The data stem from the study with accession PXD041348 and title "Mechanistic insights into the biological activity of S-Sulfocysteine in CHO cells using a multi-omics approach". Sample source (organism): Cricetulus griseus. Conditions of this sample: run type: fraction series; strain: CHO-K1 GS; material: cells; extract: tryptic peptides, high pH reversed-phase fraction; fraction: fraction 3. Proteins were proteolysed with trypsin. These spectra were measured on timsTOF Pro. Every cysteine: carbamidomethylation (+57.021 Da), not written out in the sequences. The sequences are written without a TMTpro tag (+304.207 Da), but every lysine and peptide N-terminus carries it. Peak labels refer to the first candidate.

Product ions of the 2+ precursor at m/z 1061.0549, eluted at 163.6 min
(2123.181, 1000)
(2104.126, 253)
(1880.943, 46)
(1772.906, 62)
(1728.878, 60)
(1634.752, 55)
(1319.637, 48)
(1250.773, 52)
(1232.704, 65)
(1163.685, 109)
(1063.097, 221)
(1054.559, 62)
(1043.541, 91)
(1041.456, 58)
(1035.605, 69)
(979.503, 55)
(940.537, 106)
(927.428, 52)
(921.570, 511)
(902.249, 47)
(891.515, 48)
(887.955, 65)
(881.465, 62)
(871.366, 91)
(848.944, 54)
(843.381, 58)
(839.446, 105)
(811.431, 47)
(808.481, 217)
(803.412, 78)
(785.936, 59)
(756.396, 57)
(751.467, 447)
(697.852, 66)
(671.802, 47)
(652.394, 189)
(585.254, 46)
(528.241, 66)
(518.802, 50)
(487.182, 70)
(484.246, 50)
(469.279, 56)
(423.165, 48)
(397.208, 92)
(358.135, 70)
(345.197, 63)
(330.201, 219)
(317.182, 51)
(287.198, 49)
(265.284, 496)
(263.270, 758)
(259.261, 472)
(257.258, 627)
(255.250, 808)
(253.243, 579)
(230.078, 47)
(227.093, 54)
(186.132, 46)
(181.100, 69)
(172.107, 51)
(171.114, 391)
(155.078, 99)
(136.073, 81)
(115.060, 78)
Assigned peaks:
* 330.201 = y3
* 652.394 = b3
* 751.467 = b4
* 808.481 = b5
* 921.570 = b6
* 1035.605 = b8
* 1163.685 = b9
* 484.246 = y5-NH3
Proposed sequence: FSLVGIGGQDLNDGNPTL (confidence 75%)